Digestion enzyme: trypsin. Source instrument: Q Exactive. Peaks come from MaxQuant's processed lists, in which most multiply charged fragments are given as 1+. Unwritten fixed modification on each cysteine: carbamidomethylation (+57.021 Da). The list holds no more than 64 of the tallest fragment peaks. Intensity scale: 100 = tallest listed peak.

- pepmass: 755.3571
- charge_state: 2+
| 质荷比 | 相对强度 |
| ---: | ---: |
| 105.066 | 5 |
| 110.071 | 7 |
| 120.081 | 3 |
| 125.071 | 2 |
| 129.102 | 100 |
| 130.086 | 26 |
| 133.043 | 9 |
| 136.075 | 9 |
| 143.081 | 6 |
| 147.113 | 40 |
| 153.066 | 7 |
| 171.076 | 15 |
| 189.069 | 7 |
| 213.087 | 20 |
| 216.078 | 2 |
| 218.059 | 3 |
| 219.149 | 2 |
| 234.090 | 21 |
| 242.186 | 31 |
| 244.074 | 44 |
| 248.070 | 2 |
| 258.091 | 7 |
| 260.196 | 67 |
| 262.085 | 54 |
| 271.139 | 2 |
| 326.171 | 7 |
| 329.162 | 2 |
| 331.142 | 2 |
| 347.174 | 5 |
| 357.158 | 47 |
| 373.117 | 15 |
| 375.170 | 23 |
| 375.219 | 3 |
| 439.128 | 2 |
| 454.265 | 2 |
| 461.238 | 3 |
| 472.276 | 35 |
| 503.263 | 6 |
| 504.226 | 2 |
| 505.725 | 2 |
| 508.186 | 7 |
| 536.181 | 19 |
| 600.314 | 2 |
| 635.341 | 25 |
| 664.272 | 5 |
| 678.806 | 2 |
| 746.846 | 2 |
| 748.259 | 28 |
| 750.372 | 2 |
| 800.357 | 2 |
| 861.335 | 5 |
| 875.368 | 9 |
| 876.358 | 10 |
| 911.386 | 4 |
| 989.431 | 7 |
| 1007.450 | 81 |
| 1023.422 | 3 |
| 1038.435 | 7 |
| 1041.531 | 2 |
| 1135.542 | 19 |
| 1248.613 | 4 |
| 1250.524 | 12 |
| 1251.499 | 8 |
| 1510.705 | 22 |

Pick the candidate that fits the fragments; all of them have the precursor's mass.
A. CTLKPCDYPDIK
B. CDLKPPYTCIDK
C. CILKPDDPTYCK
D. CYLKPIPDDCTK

A, CTLKPCDYPDIK. Ion matches (b and y): 17 for A, 2 for B, 1 for C and 1 for D.

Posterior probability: 0.99
Matched peaks:
  129.102 y1-H2O
  1007.450 y8
  260.196 y2
  262.085 b2
  357.158 b3-H2O
  244.074 b2-H2O
  147.113 y1
  472.276 y4
  242.186 y2-H2O
  748.259 int(PCDYPD)
  130.086 y1-NH3
  635.341 y5
  375.170 b3
  234.090 a2
  213.087 int(PD)
  536.181 int(PCDY)
  1135.542 y9
  373.117 int(PCD)
  1250.524 b10
  133.043 a1
  875.368 b7
  136.075 immonium Y
  258.091 int(PC)
  1038.435 b8
  989.431 y8-H2O
  326.171 int(PDI)
  503.263 b4
  347.174 a3
  1248.613 y10
  375.219 y3
  504.226 y8++
  746.846 p-NH3++
  439.128 int(CDY)
  750.372 y6
  600.314 b5
  454.265 y4-H2O